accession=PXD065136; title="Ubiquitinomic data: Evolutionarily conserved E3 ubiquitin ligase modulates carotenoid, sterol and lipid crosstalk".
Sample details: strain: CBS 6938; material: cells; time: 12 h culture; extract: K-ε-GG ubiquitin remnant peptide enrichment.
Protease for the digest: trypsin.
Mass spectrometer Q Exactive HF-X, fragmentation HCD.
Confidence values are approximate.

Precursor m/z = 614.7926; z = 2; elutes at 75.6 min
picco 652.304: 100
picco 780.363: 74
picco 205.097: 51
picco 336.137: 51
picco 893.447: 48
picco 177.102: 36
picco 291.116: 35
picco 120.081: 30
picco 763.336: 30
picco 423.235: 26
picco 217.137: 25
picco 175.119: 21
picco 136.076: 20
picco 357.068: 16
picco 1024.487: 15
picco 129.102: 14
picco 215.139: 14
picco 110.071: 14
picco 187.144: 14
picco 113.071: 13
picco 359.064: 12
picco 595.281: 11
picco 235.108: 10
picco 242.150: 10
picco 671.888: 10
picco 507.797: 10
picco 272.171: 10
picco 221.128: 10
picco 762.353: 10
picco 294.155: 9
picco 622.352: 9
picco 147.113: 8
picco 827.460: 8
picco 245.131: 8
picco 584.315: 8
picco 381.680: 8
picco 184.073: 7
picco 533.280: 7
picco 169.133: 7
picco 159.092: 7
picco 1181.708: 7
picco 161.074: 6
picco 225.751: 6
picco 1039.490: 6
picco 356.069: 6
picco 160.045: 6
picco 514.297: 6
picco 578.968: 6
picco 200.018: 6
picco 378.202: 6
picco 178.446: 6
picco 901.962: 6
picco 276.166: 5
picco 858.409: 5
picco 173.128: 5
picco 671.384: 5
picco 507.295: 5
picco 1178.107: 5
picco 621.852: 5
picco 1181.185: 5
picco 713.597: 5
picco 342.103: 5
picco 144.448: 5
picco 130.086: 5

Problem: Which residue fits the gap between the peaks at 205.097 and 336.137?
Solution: The spacing of 131.040 matches methionine (M), whose residue mass is 131.040.

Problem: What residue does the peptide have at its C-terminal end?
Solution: Arginine, i.e. R.

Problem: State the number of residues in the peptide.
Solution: 11 residues long.

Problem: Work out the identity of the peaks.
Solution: y1 +R = 175.119 | y2 +T = 276.166 | y3 +F = 423.235 | y5 +GD = 595.281 | y6 +G = 652.304 | y7 +Q = 780.363 | y8 +L = 893.447 | y9 +M = 1024.487 | b2 +GF = 205.097 | b3 +M = 336.137 | y7-H2O = 762.353 | y7-NH3 = 763.336 | y7-H2O^2+ = 381.680 | a2 = 177.102 | int(ML-CO) = 217.137 | int(LQ) = 242.150 | int(ML) = 245.131 | immonium F = 120.081

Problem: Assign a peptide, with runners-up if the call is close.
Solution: GFMLQGGDFTR
Conf.: very high

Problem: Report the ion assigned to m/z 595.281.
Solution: It is y5 at m/z 595.281: the last 5 residues (GDFTR), charge 1+.

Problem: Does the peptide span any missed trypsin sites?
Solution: The peptide contains none.

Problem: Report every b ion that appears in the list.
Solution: b2 and b3.